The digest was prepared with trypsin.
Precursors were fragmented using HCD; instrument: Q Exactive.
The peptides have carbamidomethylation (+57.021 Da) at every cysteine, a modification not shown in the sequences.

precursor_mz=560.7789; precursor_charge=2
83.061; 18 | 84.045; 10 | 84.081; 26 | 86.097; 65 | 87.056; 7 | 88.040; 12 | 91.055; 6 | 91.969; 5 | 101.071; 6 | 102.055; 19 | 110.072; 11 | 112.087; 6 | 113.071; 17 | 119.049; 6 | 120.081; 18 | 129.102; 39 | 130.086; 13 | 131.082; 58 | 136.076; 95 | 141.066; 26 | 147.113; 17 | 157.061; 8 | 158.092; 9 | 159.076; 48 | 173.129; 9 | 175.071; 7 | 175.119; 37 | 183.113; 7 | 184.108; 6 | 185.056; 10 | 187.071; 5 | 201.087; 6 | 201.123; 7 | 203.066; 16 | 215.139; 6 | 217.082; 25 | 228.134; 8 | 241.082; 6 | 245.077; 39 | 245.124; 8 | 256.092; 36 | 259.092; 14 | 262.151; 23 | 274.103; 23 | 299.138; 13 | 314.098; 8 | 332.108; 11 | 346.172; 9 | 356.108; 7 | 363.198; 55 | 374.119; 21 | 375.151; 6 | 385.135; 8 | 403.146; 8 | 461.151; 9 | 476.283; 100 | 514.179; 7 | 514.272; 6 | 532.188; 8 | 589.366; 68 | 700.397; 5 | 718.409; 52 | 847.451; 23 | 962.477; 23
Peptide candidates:
1. ASDEEILTSR 0.99
PTMs: none; Formula: C45H77N13O20; Mass error: +2.2 ppm; Matched intensity: 72%; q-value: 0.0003; Order taken from the database: A1-S2
Fragment assignments:
83.061; 18 = unknown | 84.045; 10 = imm. E-H2O | 84.081; 26 = unknown | 86.097; 65 = imm. L/I | 87.056; 7 = unknown | 88.040; 12 = imm. D | 91.055; 6 = unknown | 91.969; 5 = unknown | 101.071; 6 = unknown | 102.055; 19 = imm. E | 110.072; 11 = unknown | 112.087; 6 = imm. R-NH3 | 113.071; 17 = unknown | 119.049; 6 = unknown | 120.081; 18 = unknown | 129.102; 39 = unknown | 130.086; 13 = unknown | 131.082; 58 = a2 | 136.076; 95 = unknown | 141.066; 26 = b2-H2O | 147.113; 17 = unknown | 157.061; 8 = unknown | 158.092; 9 = y1-NH3 | 159.076; 48 = b2 | 173.129; 9 = unknown | 175.071; 7 = int. SD-CO | 175.119; 37 = y1 | 183.113; 7 = unknown | 184.108; 6 = unknown | 185.056; 10 = int. SD-H2O | 187.071; 5 = unknown | 201.087; 6 = unknown | 201.123; 7 = unknown | 203.066; 16 = int. SD | 215.139; 6 = int. LT | 217.082; 25 = int. DE-CO | 228.134; 8 = unknown | 241.082; 6 = int. EE-H2O | 245.077; 39 = int. DE | 245.124; 8 = y2-NH3 | 256.092; 36 = b3-H2O | 259.092; 14 = int. EE | 262.151; 23 = y2 | 274.103; 23 = b3 | 299.138; 13 = unknown | 314.098; 8 = int. SDE-H2O | 332.108; 11 = int. SDE | 346.172; 9 = y3-NH3 | 356.108; 7 = int. DEE-H2O | 363.198; 55 = y3 | 374.119; 21 = int. DEE | 375.151; 6 = a4 | 385.135; 8 = b4-H2O | 403.146; 8 = b4 | 461.151; 9 = int. SDEE | 476.283; 100 = y4 | 514.179; 7 = b5-H2O | 514.272; 6 = unknown | 532.188; 8 = b5 | 589.366; 68 = y5 | 700.397; 5 = y6-H2O | 718.409; 52 = y6 | 847.451; 23 = y7 | 962.477; 23 = y8